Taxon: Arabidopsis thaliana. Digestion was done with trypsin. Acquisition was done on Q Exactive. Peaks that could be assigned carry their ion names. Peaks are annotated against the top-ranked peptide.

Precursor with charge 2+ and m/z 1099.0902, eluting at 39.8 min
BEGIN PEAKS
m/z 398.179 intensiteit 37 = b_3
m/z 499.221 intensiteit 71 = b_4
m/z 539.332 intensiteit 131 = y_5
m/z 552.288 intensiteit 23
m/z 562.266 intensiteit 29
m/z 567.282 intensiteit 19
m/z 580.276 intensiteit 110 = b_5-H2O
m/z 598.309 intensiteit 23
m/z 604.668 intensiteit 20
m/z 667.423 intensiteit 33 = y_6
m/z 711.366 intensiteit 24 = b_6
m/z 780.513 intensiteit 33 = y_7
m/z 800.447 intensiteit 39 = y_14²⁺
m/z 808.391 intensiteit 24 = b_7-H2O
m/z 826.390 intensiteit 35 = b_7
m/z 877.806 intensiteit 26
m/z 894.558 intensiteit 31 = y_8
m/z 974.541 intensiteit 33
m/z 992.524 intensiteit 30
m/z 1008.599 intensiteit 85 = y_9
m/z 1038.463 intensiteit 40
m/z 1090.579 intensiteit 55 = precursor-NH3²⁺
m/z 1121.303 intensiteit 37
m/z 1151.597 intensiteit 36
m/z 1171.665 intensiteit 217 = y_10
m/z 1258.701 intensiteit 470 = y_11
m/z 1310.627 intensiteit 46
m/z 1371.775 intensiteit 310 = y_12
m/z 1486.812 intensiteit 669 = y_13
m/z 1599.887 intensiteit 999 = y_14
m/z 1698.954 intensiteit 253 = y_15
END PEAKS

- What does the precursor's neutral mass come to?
  M = (m/z − 1.00728) × 2 = 2196.166 Da.

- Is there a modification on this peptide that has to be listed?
  No.

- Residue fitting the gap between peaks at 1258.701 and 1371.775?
  The interval measures 113.074 and matches leucine or isoleucine (L/I), residue mass 113.084.

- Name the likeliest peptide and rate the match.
  SYFTVLDLSYNNLKGPIPR
Estimated probability: 99%
Next best: n/a